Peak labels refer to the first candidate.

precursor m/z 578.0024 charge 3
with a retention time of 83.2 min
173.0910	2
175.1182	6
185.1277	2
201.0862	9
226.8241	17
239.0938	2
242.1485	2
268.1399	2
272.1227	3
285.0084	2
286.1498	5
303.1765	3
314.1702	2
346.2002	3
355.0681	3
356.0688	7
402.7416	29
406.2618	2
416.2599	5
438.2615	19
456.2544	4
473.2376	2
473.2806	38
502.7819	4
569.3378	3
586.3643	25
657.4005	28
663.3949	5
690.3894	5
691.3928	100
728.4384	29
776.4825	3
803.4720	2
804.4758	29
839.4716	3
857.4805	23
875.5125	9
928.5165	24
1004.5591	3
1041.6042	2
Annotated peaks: y1 +R = 175.1182, y2 +Q = 303.1765, y3 +L = 416.2599, y4 +G = 473.2806, y5 +L = 586.3643, y6 +A = 657.4005, y7 +A = 728.4384, y8 +E = 857.4805, y9 +A = 928.5165, y10 +L = 1041.6042, b1 +(+304.21)-T = 406.2618, b4 +GDI = 691.3928, b5 +L = 804.4758, b6 +A = 875.5125, b7 +E = 1004.5591, y2-NH3 = 286.1498, y4-NH3 = 456.2544, y5-NH3 = 569.3378, y8-H2O = 839.4716, a4 = 663.3949, a5 = 776.4825, internal-AE-CO = 173.0910, internal-LA = 185.1277, internal-AE = 201.0862, internal-LQ = 242.1485, internal-AEA = 272.1227, internal-LAE = 314.1702
First choice: (+304.21)-TGDILAEAALGLQR
Confidence: very strong
Mods: a TMTpro tag on the N-terminus
Calculated monoisotopic mass: 1730.9851 Da
Precursor mass error: +0.1 ppm
Explained intensity: 79%
Bond coverage: 11 of 13
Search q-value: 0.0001
Neutral mass: 1730.985 Da
Residues whose order the peaks leave open: G2-I4

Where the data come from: The digest was prepared with trypsin. Note that the instrument was Orbitrap Fusion Lumos.